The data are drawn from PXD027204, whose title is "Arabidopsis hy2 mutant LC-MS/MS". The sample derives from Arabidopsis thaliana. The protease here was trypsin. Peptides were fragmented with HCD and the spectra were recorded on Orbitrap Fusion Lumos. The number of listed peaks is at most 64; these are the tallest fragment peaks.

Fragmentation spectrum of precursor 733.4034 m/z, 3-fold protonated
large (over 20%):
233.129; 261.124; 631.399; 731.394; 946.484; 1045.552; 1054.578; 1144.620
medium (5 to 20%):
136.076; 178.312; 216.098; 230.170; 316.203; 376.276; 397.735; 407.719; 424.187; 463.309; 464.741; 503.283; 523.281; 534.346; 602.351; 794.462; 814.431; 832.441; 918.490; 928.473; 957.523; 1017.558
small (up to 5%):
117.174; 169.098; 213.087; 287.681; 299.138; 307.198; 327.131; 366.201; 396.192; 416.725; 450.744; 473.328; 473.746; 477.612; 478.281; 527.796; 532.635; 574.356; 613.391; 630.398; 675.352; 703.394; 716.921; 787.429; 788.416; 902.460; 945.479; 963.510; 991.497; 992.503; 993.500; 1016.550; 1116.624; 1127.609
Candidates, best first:
1. [TMT6plex]-SWVETNVVPYYPASK[TMT6plex] | almost certain
Precursor error: +2.7 ppm
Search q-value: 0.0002
Neutral mass: 2197.188 Da
Fragment ions: y4 = 631.399, b6 = 946.484, y7 = 1054.578, b7 = 1045.552, internal-PY = 261.124, b4 = 731.394, internal-PY-CO = 233.129, b8 = 1144.620, b3 = 602.351, y5 = 794.462, y2 = 463.309, y4(2+) = 316.203, y3 = 534.346, b5 = 832.441, y1 = 376.276, b2 = 503.283, whole tag = 230.170, internal-PYY = 424.187, b5-H2O = 814.431, a7 = 1017.558, y5(2+) = 397.735, a6 = 918.490, imm(Y) = 136.076, b6-H2O = 928.473, y6 = 957.523, internal-TN = 216.098, a3 = 574.356, a8 = 1116.624, internal-PA = 169.098, y7(2+) = 527.796, y4-H2O = 613.391, y4-H2O(2+) = 307.198, a4 = 703.394